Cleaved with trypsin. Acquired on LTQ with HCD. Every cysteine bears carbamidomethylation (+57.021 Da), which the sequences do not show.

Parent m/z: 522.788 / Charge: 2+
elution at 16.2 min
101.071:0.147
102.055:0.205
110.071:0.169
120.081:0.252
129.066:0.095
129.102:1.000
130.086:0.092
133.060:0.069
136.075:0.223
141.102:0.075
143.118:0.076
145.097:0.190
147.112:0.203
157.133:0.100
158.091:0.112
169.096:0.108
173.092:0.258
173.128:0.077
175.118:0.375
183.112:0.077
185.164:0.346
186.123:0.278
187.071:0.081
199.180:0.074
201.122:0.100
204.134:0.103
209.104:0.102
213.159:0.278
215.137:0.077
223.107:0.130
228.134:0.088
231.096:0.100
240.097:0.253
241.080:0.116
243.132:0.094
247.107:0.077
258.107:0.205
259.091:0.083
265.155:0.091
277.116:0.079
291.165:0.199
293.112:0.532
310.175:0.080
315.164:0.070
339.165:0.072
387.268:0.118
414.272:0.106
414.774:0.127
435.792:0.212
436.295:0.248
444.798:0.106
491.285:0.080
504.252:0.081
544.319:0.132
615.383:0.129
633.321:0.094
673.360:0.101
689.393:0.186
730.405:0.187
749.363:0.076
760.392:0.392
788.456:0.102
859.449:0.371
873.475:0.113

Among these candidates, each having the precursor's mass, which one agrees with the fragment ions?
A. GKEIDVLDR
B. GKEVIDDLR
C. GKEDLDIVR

C: GKEDLDIVR. How many b and y ions does each candidate match? 5 for A, 5 for B and 7 for C.

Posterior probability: 98%
Fragment ions: 175.118 (y1), 859.449 (y7), 186.123 (b2), 102.055 (imm(E)), 730.405 (y6), 615.383 (y5), 387.268 (y3), 158.091 (y1-NH3), 169.096 (b2-NH3), 315.164 (b3)